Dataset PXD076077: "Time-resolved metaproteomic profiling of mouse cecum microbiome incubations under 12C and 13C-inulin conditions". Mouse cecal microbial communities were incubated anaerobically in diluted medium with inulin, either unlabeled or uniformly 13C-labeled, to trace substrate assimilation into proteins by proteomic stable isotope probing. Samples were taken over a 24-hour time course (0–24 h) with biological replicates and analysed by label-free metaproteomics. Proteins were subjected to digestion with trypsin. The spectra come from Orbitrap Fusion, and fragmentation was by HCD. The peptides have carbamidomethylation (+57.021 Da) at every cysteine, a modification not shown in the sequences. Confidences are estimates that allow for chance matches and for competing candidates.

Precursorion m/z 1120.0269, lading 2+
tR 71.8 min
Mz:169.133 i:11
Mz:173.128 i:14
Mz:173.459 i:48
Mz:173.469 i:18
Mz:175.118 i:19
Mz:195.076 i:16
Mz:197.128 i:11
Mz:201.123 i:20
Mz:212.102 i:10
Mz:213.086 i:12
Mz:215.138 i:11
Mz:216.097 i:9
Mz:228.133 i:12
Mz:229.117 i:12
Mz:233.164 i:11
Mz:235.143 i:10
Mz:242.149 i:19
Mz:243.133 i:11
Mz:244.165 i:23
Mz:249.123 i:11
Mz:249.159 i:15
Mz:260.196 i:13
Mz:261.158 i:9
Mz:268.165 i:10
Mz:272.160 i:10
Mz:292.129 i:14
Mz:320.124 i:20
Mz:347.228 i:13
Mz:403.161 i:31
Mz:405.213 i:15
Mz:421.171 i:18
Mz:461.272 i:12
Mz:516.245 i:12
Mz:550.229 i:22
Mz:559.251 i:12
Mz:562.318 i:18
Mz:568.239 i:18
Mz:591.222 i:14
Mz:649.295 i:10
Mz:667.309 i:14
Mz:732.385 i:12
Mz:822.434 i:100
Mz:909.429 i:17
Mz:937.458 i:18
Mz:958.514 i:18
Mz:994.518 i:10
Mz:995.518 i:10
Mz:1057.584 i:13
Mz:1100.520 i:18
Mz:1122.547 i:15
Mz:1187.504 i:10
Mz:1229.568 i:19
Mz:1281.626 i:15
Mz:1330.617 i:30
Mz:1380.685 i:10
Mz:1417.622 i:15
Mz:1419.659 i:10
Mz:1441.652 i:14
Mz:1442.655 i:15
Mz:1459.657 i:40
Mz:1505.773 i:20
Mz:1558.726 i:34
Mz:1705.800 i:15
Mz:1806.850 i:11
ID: IN(deam)GFTFVETEYDPYTNTVK 95%
PTMs: deamidation on N2
Chemical formula: C103H147N21O35
Calculated monoisotopic mass: 2238.0368 Da
Error: +1.1 ppm
Matched intensity: 43%
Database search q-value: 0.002
Fragment annotation: y3 +TVK 347.228 | y4 +N 461.272 | y5 +T 562.318 | y7 +PY 822.434 | y8 +D 937.458 | y9 +Y 1100.520 | y10 +E 1229.568 | y11 +T 1330.617 | y12 +E 1459.657 | y13 +V 1558.726 | y14 +F 1705.800 | y15 +T 1806.850 | b2 +IN(deam) 229.117 | b8 909.429 | b12 1417.622 | y12-H2O 1441.652 | b5-H2O 516.245 | a2 201.123 | internal-N(deam)GF 320.124 | internal-N(deam)GFT 421.171 | y12-H2O isotope 1442.655